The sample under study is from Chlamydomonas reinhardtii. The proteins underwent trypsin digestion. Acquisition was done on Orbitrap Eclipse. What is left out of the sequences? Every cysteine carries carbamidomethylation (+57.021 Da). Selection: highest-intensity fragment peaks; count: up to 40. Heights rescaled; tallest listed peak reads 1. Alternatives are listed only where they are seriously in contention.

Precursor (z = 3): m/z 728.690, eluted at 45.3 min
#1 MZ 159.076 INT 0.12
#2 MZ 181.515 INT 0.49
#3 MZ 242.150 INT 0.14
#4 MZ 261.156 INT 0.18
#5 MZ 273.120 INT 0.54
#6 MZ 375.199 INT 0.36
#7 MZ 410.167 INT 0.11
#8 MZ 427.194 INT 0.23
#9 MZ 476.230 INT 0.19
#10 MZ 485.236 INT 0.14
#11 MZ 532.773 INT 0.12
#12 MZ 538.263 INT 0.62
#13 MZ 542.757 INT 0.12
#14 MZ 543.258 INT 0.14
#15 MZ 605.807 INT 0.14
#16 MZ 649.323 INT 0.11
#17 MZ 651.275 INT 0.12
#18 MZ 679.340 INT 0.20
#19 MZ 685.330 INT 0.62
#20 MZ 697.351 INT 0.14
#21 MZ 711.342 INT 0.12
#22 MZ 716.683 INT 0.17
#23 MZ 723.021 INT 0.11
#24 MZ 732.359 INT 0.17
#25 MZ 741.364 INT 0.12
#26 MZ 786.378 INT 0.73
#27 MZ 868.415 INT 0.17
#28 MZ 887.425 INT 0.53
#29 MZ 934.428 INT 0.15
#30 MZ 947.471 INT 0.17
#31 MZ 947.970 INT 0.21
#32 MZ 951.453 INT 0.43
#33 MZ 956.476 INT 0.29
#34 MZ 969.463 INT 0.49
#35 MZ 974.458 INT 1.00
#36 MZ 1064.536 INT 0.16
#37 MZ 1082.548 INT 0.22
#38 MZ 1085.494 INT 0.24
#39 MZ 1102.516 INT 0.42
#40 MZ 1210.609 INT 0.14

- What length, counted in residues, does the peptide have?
  Number of residues: 21.

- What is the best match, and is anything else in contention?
  TGNPGPSGSLTLQSTTFYNNK
Certainty: 99%
Alternatives: none

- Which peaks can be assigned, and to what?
  m/z 159.076: b2
m/z 242.150: int LQ
m/z 261.156: y2
m/z 273.120: b3
m/z 375.199: y3
m/z 410.167: b5-17
m/z 427.194: b5
m/z 538.263: y4
m/z 542.757: y9-18^2
m/z 543.258: y9-18^2 13C
m/z 651.275: b8-17
m/z 685.330: y5
m/z 723.021: precursor-17^3
m/z 786.378: y6
m/z 868.415: b10
m/z 887.425: y7
m/z 947.471: y18-18^2
m/z 947.970: y18-17^2
m/z 951.453: b11-18
m/z 956.476: y18^2
m/z 969.463: b11
m/z 974.458: y8
m/z 1064.536: b12-18
m/z 1082.548: b12
m/z 1085.494: y9-17
m/z 1102.516: y9
m/z 1210.609: b13